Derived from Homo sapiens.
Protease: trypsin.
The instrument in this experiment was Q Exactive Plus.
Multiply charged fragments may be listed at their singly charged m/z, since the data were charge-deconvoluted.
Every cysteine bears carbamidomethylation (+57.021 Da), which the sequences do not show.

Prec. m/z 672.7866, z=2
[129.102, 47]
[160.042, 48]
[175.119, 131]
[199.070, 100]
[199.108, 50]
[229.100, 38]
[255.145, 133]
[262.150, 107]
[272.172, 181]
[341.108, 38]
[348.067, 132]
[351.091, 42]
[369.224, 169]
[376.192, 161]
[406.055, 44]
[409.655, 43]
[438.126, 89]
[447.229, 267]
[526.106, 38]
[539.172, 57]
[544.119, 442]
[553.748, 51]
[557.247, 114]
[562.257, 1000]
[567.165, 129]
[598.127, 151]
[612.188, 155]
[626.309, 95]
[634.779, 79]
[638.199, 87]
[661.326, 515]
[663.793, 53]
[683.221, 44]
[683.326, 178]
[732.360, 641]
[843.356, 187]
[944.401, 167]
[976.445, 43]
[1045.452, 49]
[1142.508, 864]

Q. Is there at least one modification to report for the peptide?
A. No reportable modification.

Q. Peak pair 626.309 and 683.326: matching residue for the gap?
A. Gap: 57.017 | Match: glycine (G) | Residue mass: 57.021

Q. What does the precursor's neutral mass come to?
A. The calculation (m/z − 1.00728) × 2 returns 1343.559 Da.

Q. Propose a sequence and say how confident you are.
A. DSPTTCGPCPPR
Probability: 99%
Next best: none in contention

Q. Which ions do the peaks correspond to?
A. [(175.119, "y1"), (272.172, "y2"), (369.224, "y3"), (626.309, "y5"), (683.326, "y6"), (843.356, "y7"), (944.401, "y8"), (1045.452, "y9"), (1142.508, "y10"), (255.145, "y2-17")]

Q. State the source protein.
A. Tumor necrosis factor receptor superfamily member 6B (TNFRSF6B, O95407), residues 65 to 76.

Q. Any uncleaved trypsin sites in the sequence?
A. There are none.

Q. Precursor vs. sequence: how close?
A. m/z (calc) = 672.7872; error = -0.9 ppm.

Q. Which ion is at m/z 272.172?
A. Peak at m/z 272.172, assigned y2: the last 2 residues (PR), charge 1+.